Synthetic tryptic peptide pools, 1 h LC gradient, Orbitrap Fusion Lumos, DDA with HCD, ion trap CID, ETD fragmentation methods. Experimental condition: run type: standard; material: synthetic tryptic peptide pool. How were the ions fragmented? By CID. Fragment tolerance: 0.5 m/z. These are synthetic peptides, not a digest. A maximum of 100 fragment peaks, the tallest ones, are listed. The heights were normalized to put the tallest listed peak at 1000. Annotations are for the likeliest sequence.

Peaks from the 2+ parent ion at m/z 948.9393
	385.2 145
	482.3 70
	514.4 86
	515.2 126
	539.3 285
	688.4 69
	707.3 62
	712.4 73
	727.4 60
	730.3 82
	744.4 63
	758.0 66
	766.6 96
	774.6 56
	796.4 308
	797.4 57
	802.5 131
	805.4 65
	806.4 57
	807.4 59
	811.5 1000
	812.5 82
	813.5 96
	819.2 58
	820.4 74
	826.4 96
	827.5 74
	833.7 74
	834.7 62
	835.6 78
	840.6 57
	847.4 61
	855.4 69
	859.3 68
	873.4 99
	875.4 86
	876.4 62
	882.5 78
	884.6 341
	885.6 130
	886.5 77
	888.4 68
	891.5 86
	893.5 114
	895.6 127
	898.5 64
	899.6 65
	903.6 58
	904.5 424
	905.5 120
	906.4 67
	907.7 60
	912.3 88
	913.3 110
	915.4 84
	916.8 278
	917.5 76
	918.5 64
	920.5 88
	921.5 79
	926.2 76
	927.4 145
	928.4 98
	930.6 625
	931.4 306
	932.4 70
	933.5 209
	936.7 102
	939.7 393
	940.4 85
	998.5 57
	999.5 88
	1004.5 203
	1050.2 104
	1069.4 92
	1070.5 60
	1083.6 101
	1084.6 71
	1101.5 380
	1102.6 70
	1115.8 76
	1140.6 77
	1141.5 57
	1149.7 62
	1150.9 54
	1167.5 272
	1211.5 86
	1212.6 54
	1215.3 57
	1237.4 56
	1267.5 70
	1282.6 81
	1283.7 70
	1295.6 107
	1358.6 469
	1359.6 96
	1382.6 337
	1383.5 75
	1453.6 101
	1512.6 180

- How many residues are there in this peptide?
  The peptide has 19 residues.

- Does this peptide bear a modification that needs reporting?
  Yes. Modification(s): carbamidomethylation on C13.

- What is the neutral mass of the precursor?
  It comes to 1895.864 Da, via (m/z − 1.00728) × 2.

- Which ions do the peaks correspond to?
  y4 385.2, y6 +PG 539.3, y8 +PC[+57.0215] 796.4, y9 +H 933.5, y10 +A 1004.5, y11 +Y 1167.5, y12 +Q 1295.6, y13 +S 1382.6, y14 +A 1453.6, y14++ 727.4, y16++ +PA 811.5, b6 515.2, b8 +SQ 730.3, b9 +Y 893.5, b11 +AH 1101.5, b13 +PC[+57.0215] 1358.6, b15 +PG 1512.6, y9-H2O 915.4, y16-H2O++ 802.5, b8-H2O 712.4, b9-H2O 875.4, b11-H2O 1083.6, b18++ or y18-H2O++ 904.5, precursor-H2O++ 939.7, y8 isotope 797.4, b11 isotope 1102.6, b13 isotope 1359.6, y13 isotope 1383.5

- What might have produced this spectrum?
  AGFPAASQYAHPC[+57.0215]PGPPTA
Chance of being right: 0.99
Also possible: none